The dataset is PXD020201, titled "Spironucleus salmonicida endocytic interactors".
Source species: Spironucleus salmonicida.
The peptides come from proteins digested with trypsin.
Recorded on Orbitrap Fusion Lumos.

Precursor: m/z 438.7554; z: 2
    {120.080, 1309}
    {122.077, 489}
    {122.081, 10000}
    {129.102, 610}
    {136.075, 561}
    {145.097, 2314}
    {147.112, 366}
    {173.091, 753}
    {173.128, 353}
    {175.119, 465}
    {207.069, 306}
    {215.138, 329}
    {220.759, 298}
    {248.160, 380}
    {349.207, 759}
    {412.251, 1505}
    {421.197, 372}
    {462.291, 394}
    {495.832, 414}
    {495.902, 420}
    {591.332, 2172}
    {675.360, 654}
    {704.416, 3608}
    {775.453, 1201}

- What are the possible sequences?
  TALEITTK
Match probability: 99%

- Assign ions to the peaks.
  129.102 → y1-H2O
145.097 → a2
147.112 → y1
173.091 → b2
248.160 → y2
349.207 → y3
462.291 → y4
591.332 → y5
704.416 → y6
775.453 → y7

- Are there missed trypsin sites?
  No missed sites.

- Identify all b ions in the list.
  b2.

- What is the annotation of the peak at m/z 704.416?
  The peak at m/z 704.416 is y6: the last 6 residues (LEITTK), charge 1+.